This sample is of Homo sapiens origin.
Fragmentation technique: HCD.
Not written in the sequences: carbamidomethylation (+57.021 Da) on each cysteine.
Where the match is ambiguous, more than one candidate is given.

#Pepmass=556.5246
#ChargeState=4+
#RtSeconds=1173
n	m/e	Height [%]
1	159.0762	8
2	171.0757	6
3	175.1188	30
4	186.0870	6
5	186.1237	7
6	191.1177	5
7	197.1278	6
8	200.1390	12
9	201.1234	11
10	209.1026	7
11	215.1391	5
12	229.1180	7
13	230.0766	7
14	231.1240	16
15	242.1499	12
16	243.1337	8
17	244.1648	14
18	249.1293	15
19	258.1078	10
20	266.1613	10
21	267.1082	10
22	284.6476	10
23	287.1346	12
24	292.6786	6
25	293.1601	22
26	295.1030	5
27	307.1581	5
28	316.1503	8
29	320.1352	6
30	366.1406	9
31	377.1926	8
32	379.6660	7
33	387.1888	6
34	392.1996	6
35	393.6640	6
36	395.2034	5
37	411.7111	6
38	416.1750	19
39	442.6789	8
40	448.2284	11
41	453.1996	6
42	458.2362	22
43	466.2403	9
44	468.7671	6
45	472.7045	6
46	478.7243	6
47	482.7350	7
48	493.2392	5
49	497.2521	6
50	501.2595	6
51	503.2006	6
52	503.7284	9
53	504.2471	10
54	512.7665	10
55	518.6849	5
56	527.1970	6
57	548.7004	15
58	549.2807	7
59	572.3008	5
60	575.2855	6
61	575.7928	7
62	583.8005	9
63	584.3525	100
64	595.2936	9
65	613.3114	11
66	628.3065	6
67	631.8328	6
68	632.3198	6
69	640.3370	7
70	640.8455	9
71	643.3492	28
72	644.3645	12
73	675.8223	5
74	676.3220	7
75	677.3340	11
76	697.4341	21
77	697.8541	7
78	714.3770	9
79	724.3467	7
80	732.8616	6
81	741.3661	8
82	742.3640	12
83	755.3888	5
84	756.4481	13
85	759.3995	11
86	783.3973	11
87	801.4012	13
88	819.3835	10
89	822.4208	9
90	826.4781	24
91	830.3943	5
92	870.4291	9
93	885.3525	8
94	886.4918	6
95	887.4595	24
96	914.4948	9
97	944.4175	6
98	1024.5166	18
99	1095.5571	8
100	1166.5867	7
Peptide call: KHEAFESDLAAHQDRVEQI
Confidence: 99%
PTMs: none
Error: -1.0 ppm
Order taken from the database: K1-H2, R15-I19
Annotated peaks:
242.1499	y2-H2O
243.1337	y2-NH3
266.1613	b2
307.1581	b5(2+)
316.1503	int. SDL
377.1926	b3-H2O
387.1888	int. SDLA
395.2034	b3
448.2284	b4-H2O
466.2403	b4
472.7045	b8(2+)
504.2471	y8-NH3(2+)
512.7665	y8(2+)
575.2855	y10-NH3(2+)
583.8005	y10(2+)
595.2936	b5-H2O
613.3114	b5
631.8328	y11-NH3(2+)
640.3370	y11(2+)
644.3645	y5
697.8541	y12(2+)
724.3467	b6-H2O
732.8616	y13-NH3(2+)
741.3661	y13(2+)
742.3640	b6
759.3995	y6
870.4291	y7-NH3
887.4595	y7
944.4175	b8
1024.5166	y8
1095.5571	y9
1166.5867	y10